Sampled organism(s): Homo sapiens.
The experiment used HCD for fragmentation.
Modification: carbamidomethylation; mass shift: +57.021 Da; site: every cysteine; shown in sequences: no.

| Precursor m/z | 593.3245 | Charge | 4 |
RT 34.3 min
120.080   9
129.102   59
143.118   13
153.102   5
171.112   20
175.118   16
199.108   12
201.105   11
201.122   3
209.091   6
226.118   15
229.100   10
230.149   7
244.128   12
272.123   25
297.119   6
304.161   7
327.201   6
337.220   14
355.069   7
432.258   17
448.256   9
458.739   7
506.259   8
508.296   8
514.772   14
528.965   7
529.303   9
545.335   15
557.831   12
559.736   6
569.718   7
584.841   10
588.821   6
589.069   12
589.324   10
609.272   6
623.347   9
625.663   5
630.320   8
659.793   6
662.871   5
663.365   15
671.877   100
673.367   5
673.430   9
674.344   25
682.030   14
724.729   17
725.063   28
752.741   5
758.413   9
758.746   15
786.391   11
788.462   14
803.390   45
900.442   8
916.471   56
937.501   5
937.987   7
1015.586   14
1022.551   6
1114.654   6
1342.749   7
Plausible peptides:
* PTKGLSSDNKPMVNLDKLKER (confident, 99%)
Mods: none
Bond coverage: 16 of 20
Protein match: SAP domain-containing ribonucleoprotein (SARNP, P82979)
Position in protein: 133-153
What each peak is: 171.112 a2 | 175.118 y1 | 199.108 b2 | 201.105 internal PM-CO | 201.122 internal LS | 229.100 internal PM | 230.149 internal TK | 244.128 internal DK | 304.161 y2 | 327.201 b3 | 337.220 y5^2 | 432.258 y3 | 448.256 y11^3 | 506.259 b10-NH3^2 | 508.296 y8^2 | 514.772 b10^2 | 528.965 y13^3 | 529.303 y13^3 iso1 | 545.335 y4 | 557.831 y9^2 | 588.821 precursor-H2O^4 | 589.069 precursor-NH3^4 | 589.324 precursor-NH3^4 iso1 | 623.347 y10^2 | 662.871 y11-H2O^2 | 663.365 y11-NH3^2 | 671.877 y11^2 | 673.430 y5 | 682.030 y18^3 | 724.729 y19^3 | 725.063 y19^3 iso1 | 758.413 y20^3 | 758.746 y20^3 iso1 | 786.391 b8 | 788.462 y6 | 900.442 b9 | 937.501 y16^2 | 1015.586 y8 | 1022.551 y18^2 | 1114.654 y9 | 1342.749 y11